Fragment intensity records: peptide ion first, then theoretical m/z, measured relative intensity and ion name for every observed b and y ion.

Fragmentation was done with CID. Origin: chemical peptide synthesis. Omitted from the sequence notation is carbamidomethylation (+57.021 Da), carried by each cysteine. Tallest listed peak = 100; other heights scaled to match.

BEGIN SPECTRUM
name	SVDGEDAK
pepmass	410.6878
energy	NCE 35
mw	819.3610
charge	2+
m/z intensité attribution
733.336 1 y7
674.263 1 b7
634.268 100 y6
603.226 5 b6
519.241 11 y5
488.199 1 b5
462.219 1 y4
367.172 1 y7++
359.156 1 b4
333.177 1 y3
317.638 1 y6++
302.135 7 b3
260.124 1 y5++
231.613 1 y4++
218.150 5 y2
187.108 45 b2
147.113 1 y1
END SPECTRUM

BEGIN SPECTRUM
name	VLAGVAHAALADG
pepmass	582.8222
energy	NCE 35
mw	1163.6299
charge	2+
m/z intensité attribution
1089.605 1 b12
1065.569 1 y12
974.578 11 b11
952.485 7 y11
903.541 12 b10
881.448 2 y10
824.426 7 y9
790.457 9 b9
725.358 7 y8
719.420 5 b8
654.321 2 y7
648.383 3 b7
545.306 100 b12++
533.288 9 y12++
517.262 19 y6
511.324 22 b6
487.793 14 b11++
476.746 8 y11++
452.274 14 b10++
446.225 3 y5
441.227 5 y10++
440.287 5 b5
375.187 4 y4
363.182 1 y8++
360.214 1 b8++
341.218 5 b4
284.197 3 b3
262.103 2 y3
213.160 3 b2
191.066 3 y2
END SPECTRUM

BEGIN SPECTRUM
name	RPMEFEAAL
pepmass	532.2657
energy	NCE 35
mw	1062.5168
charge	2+
m/z intensité attribution
932.429 17 b8
861.392 13 b7
810.370 1 y7
790.355 4 b6
679.330 1 y6
661.313 1 b5
550.287 2 y5
514.244 26 b4
466.718 100 b8++
431.200 17 b7++
403.219 3 y4
385.202 2 b3
331.160 1 b5++
274.176 1 y3
254.161 2 b2
203.139 4 y2
END SPECTRUM

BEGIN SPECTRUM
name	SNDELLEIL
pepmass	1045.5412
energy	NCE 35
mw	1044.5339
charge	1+
m/z intensité attribution
914.447 100 b8
844.466 1 y7
801.362 34 b7
729.439 1 y6
672.320 12 b6
600.397 3 y5
559.236 4 b5
487.313 1 y4
446.152 1 b4
374.229 1 y3
317.109 1 b3
END SPECTRUM

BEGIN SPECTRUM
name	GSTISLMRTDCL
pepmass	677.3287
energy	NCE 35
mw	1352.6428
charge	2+
m/z intensité attribution
1296.629 1 y11
1222.555 3 b11
1209.597 1 y10
1108.549 8 y9
1062.525 38 b10
995.465 100 y8
947.498 24 b9
908.433 40 y7
846.450 58 b8
795.349 95 y6
690.349 4 b7
664.308 56 y5
648.818 13 y11++
611.781 66 b11++
605.302 16 y10++
559.309 14 b6
554.778 17 y9++
531.766 8 b10++
508.207 24 y4
498.236 3 y8++
474.253 1 b9++
454.720 1 y7++
446.225 6 b5
407.159 8 y3
398.178 1 y6++
359.193 9 b4
292.133 22 y2
246.108 4 b3
END SPECTRUM

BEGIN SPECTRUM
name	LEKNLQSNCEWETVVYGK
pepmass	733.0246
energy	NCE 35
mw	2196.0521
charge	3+
m/z intensité attribution
1632.732 1 b13
1471.652 4 y12
1402.642 1 b11
1384.620 2 y11
1270.577 13 y10
1216.563 15 b10
1110.547 33 y9
1087.520 7 b9
1025.981 4 b17++
981.504 100 y8
927.489 15 b8
913.923 8 y15++
866.404 24 b14++
816.870 18 b13++
813.446 15 b7
800.359 36 y13++
795.425 100 y7
766.346 29 b12++
726.414 17 b6
701.825 26 b11++
692.814 20 y11++
666.382 81 y6
635.792 19 y10++
608.785 25 b10++
598.356 28 b5
565.334 28 y5
544.264 11 b9++
491.256 18 y8++
485.272 11 b4
466.266 57 y4
464.248 5 b8++
407.227 1 b7++
398.216 1 y7++
371.229 3 b3
367.198 57 y3
363.711 2 b6++
283.171 1 y5++
243.140 7 b4++
243.134 7 b2
233.637 1 y4++
204.134 1 y2
END SPECTRUM

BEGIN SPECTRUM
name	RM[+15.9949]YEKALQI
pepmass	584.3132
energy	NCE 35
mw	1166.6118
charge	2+
m/z intensité attribution
1036.524 3 b8
1011.518 5 y8
908.466 100 b7
864.483 3 y7
795.382 41 b6
724.345 25 b5
701.419 2 y6
596.250 32 b4
572.377 14 y5
518.766 94 b8++
506.263 12 y8++
467.207 12 b3
454.737 22 b7++
444.282 3 y4
432.745 2 y7++
398.195 6 b6++
373.245 9 y3
362.676 3 b5++
304.144 8 b2
260.160 21 y2
END SPECTRUM

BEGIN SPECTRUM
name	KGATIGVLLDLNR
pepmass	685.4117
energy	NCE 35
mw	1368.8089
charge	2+
m/z intensité attribution
1241.721 27 y12
1195.704 3 b12
1184.700 7 y11
1113.663 12 y10
1081.662 3 b11
1012.615 24 y9
968.578 40 b10
899.531 100 y8
853.551 9 b9
842.509 18 y7
743.441 43 y6
740.466 10 b8
630.357 23 y5
627.382 19 b7
621.364 1 y12++
598.356 1 b12++
557.335 1 y10++
541.334 1 b11++
528.314 4 b6
517.273 17 y4
471.293 14 b5
450.269 1 y8++
427.279 3 b9++
402.246 46 y3
372.224 1 y6++
358.208 3 b4
314.195 1 b7++
289.162 2 y2
257.161 4 b3
END SPECTRUM

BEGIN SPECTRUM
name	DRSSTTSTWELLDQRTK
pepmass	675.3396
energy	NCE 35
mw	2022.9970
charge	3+
m/z intensité attribution
1620.750 1 b14
1492.691 6 b13
1477.765 1 y12
1377.664 1 b12
1376.717 1 y11
1289.685 1 y10
1264.580 4 b11
1188.637 2 y9
1151.496 12 b10
1022.454 8 b9
1002.558 8 y8
939.453 13 b16++
888.929 11 b15++
876.942 9 y15++
873.515 25 y7
836.374 16 b8
833.426 4 y14++
789.910 4 y13++
760.431 23 y6
746.849 2 b13++
739.386 1 y12++
735.327 5 b7
689.336 1 b12++
688.862 1 y11++
648.295 13 b6
647.347 23 y5
645.346 16 y10++
632.794 100 b11++
594.822 11 y9++
576.252 4 b10++
547.247 3 b5
532.320 27 y4
511.731 2 b9++
501.783 2 y8++
446.199 1 b4
437.261 7 y7++
404.262 5 y3
380.719 3 y6++
368.167 1 b7++
359.167 1 b3
324.177 2 y5++
274.127 1 b5++
272.135 1 b2
266.664 10 y4++
248.160 1 y2
END SPECTRUM

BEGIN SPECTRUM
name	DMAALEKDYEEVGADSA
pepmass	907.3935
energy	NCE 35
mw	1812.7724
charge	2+
m/z intensité attribution
1637.700 1 b15
1567.712 1 y15
1522.673 9 b14
1496.675 1 y14
1451.636 9 b13
1425.638 4 y13
1394.614 100 b12
1312.554 6 y12
1295.546 32 b11
1183.511 7 y11
1166.503 31 b10
1055.416 6 y10
1037.461 19 b9
940.389 4 y9
874.398 6 b8
862.870 81 b16++
849.880 18 y16++
819.354 26 b15++
784.360 7 y15++
777.326 15 y8
761.840 29 b14++
759.371 8 b7
748.841 4 y14++
726.322 27 b13++
713.323 4 y13++
697.811 23 b12++
656.781 2 y12++
648.284 22 y7
648.277 22 b11++
631.276 7 b6
592.259 1 y11++
583.755 2 b10++
519.241 15 y6
519.234 15 b9++
502.233 5 b5
420.173 26 y5
389.149 2 b4
363.151 2 y4
318.112 2 b3
292.114 2 y3
247.075 1 b2
END SPECTRUM